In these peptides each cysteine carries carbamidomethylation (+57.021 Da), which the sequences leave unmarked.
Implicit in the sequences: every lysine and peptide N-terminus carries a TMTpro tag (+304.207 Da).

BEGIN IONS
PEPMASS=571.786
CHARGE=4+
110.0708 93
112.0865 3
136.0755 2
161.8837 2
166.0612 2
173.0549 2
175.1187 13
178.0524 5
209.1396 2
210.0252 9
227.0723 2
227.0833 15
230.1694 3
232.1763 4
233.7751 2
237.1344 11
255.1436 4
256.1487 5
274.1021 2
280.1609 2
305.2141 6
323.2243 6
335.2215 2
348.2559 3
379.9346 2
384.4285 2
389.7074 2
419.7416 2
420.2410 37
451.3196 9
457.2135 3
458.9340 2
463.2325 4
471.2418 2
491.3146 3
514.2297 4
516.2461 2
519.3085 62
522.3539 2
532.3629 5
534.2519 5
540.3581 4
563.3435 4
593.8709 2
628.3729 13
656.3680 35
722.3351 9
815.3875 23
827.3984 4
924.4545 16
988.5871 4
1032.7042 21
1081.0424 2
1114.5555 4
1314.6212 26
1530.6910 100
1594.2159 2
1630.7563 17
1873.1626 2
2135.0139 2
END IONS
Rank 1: DVHVSEGSNNPGPRPMMR
Posterior probability: 90%
Modified residues: only the fixed ones
Theoretical neutral mass: 2283.1173 Da
Cleavages seen: 6 of 17
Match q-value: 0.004
Precursor neutral mass: 2283.115 Da
Order not shown by the fragments: V4-N10, P11-R14, P15-M17
Fragment annotation: 175.1187: y1 +R; 534.2519: y4 +PMM; 471.2418: y8^2; 420.2410: b1 +D; 519.3085: b2 +V; 656.3680: b3 +H; 827.3984: y7-17; 491.3146: a2; 628.3729: a3; 209.1396: internal-VH-28; 237.1344: internal-VH; 274.1021: internal-SEG; 110.0708: imm(H); 112.0865: imm(R-17); 305.2141: whole tag

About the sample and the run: Proteolytic enzyme: trypsin. MS used: Orbitrap Exploris 480. Fragment peaks have been charge-reduced to 1+ wherever their charge could be determined.